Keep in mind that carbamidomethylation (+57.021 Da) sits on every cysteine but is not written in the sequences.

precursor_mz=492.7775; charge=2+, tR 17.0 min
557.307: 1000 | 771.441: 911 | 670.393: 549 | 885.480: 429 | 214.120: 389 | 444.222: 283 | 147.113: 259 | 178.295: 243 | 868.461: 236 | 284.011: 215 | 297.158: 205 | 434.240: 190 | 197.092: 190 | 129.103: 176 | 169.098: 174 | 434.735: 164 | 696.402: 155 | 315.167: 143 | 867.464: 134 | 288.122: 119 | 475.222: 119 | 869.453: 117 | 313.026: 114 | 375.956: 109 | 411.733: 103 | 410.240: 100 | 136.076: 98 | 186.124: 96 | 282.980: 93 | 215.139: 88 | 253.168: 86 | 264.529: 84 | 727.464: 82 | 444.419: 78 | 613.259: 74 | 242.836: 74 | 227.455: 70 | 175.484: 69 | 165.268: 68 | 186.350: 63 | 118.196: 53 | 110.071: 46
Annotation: 288.122 y3; 444.222 y4; 557.307 y5; 670.393 y6; 771.441 y7; 885.480 y8; 214.120 b2; 315.167 b3; 867.464 y8-H2O; 868.461 y8-NH3; 434.240 y8-H2O^2; 434.735 y8-NH3^2; 197.092 b2-NH3; 297.158 b3-H2O; 410.240 b4-H2O; 186.124 a2; 215.139 int. TL
Matches:
* VNTLIRPDG (99%)
Modifications: none
Elemental formula: C42H73N13O14
Calculated mass: 983.5400 Da
Share of listed intensity explained: 65%
Neutral mass: 983.540 Da
Peptide ends: one end was not made by the enzyme
Order not shown by the fragments: P7-G9

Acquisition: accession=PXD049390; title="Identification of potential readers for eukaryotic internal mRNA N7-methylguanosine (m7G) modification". This sample is of Homo sapiens origin. Sample details: strain: HepG2; material: cell lysate; extract: biotinylated RNA probe streptavidin pull-down; fraction: gel band 08. For digestion, trypsin was used. The experiment used Orbitrap Fusion Lumos as its mass spectrometer.